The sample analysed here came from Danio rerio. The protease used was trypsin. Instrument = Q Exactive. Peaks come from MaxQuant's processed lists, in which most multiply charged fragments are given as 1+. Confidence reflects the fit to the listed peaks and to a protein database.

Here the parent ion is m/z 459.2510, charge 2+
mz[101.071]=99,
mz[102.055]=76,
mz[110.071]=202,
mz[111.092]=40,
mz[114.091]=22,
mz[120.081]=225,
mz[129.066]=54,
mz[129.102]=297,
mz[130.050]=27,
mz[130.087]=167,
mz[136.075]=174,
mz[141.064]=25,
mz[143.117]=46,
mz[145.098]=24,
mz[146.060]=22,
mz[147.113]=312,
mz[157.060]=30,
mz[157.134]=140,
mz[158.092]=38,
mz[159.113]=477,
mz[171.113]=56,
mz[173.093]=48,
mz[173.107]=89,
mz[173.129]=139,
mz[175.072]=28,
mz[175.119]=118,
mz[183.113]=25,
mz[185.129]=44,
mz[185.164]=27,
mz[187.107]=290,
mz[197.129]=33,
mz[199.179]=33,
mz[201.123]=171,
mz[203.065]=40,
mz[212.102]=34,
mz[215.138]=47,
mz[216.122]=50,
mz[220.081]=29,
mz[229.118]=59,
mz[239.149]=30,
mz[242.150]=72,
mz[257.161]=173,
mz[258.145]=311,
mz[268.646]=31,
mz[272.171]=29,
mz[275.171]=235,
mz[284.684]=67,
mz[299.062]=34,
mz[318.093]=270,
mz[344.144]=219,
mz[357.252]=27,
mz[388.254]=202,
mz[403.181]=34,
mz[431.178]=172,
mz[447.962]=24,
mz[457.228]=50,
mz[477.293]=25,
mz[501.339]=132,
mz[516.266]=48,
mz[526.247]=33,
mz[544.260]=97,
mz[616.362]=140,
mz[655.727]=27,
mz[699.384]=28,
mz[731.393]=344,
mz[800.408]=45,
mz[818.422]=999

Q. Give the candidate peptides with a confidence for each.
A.
- VSDDLLQK (0.99)

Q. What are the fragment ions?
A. {"101.07": "immonium Q", "129.10": "y(1)-H2O", "130.09": "y(1)-NH3", "147.11": "y(1)", "159.11": "a(2)", "175.07": "int. SD-CO", "187.11": "b(2)", "201.12": "int. DL-CO", "203.07": "int. SD", "229.12": "int. DL", "242.15": "int. LQ", "257.16": "y(2)-H2O", "258.15": "y(2)-NH3", "275.17": "y(2)", "318.09": "int. SDD", "344.14": "int. DDL", "388.25": "y(3)", "431.18": "int. SDDL", "457.23": "int. DDLL", "501.34": "y(4)", "616.36": "y(5)", "731.39": "y(6)", "800.41": "y(7)-H2O", "818.42": "y(7)"}

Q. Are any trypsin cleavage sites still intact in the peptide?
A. No.

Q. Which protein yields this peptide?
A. 26S proteasome non-ATPase regulatory subunit 3 (psmd3, Q6NYV1), residues 156 to 163.